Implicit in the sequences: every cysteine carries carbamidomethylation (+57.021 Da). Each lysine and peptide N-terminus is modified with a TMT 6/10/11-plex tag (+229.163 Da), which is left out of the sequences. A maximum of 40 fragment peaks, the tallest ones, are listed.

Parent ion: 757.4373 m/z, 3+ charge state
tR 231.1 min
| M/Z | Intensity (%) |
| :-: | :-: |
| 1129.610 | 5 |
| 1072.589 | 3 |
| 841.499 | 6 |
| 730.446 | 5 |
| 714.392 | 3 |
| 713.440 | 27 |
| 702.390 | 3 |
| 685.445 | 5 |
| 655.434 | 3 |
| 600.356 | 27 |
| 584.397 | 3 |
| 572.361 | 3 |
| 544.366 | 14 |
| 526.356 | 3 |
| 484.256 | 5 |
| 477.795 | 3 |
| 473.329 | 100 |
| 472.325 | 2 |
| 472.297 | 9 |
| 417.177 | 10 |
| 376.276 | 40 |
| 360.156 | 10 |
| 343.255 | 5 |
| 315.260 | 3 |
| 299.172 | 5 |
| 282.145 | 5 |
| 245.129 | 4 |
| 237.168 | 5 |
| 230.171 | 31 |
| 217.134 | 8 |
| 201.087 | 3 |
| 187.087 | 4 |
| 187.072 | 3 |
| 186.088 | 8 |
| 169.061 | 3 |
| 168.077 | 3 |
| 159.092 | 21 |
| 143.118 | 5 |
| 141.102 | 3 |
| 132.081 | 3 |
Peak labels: 376.276 (y1 +K), 473.329 (y2 +P), 237.168 (y2^2+), 544.366 (y3 +A), 730.446 (y4 +W), 343.255 (b1 +I), 472.297 (b2 +E), 600.356 (b3 +Q), 713.440 (b4 +L), 1072.589 (b7 +PFD), 1129.610 (b8 +G), 526.356 (y3-H2O), 315.260 (a1), 572.361 (a3), 685.445 (a4), 186.088 (internal QG), 217.134 (internal PF-CO), 245.129 (internal PF), 299.172 (internal GIQ), 360.156 (internal PFD), 417.177 (internal PFDG), 159.092 (Imm-W), 230.171 (intact tag)
Best candidate: IEQLPFDGIQGLWAPK
Certainty: almost certain, 99%
Chemical formula: C102[13C]8H170N22[15N]2O27; Monoisotopic mass: 2269.2876 Da; Cleavages seen: 10 of 15; From protein: Light harvesting protein (Lhcf59, R1BTM8); Neutral mass: 2269.290 Da; Order not shown by the fragments: P5-D7, I9-L12

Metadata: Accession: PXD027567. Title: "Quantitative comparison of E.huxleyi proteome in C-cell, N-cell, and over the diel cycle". Sample organism: Emiliania huxleyi. The peptides come from proteins digested with trypsin. Fragment spectra were generated by HCD and measured on Q Exactive HF.